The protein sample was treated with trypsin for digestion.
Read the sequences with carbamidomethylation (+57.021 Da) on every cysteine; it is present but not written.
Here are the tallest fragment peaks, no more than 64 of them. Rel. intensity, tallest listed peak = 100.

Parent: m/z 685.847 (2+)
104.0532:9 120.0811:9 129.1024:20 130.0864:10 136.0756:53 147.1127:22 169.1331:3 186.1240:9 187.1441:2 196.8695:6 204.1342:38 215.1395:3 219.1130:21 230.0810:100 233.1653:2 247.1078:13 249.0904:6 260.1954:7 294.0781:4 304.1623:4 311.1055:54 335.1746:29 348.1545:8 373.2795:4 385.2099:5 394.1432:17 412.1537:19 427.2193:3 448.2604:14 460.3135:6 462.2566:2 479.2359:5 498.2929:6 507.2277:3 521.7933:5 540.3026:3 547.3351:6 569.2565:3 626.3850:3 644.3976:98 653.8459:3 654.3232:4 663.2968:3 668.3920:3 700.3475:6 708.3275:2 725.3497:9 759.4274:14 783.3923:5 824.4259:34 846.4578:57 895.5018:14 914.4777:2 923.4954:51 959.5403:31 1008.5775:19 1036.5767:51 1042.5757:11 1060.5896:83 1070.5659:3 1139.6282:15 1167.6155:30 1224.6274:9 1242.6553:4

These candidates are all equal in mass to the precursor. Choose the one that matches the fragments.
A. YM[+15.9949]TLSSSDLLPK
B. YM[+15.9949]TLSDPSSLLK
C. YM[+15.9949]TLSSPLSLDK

B
The b and y ion matches total 7 for A, 11 for B and 8 for C.

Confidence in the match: 99%
Identified fragments: 147.1127 y1 +K; 260.1954 y2 +L; 373.2795 y3 +L; 460.3135 y4 +S; 644.3976 y6 +PS; 759.4274 y7 +D; 846.4578 y8 +S; 959.5403 y9 +L; 1060.5896 y10 +T; 311.1055 b2 +YM[+15.9949]; 412.1537 b3 +T; 129.1024 y1-18; 130.0864 y1-17; 626.3850 y6-18; 1042.5757 y10-18; 521.7933 y10-18^2; 247.1078 b2-64; 348.1545 b3-64; 394.1432 b3-18; 507.2277 b4-18; 663.2968 b6-64; 653.8459 precursor-64^2; 187.1441 internal-TL-28; 215.1395 internal-TL; 249.0904 internal-M[+15.9949]T; 385.2099 internal-PSSL; 498.2929 internal-PSSLL; 104.0532 M immonium; 136.0756 Y immonium